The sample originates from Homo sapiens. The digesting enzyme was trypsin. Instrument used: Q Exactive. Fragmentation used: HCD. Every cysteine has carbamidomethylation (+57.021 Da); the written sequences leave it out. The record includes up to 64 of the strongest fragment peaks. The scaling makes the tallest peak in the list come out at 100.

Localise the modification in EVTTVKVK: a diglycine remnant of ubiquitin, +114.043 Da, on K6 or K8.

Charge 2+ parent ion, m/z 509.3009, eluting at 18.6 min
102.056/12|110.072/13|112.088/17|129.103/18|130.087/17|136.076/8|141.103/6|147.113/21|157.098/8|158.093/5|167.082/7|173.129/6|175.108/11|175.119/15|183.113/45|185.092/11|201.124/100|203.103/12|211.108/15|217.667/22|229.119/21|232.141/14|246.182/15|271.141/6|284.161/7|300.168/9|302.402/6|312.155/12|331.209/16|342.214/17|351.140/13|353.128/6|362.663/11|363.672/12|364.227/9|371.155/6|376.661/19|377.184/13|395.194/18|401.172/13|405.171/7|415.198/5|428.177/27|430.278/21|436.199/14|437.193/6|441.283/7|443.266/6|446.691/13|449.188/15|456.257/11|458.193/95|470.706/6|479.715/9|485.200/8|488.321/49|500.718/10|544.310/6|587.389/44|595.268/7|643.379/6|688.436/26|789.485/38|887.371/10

K6, not K8, is consistent with y1 at 147.113 and y2 at 246.182. Position of the modification: K6. Written out: EVTTVK(gg)VK.

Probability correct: 99%
Peak identities:
  201.12 a2
  488.32 y3
  587.39 y4
  789.49 y6
  688.44 y5
  147.11 y1
  229.12 b2
  129.10 y1-H2O
  130.09 y1-NH3
  246.18 y2
  211.11 b2-H2O
  312.16 b3-H2O
  102.06 a1
  441.28 int VK(gg)V
  544.31 int TTVK(gg)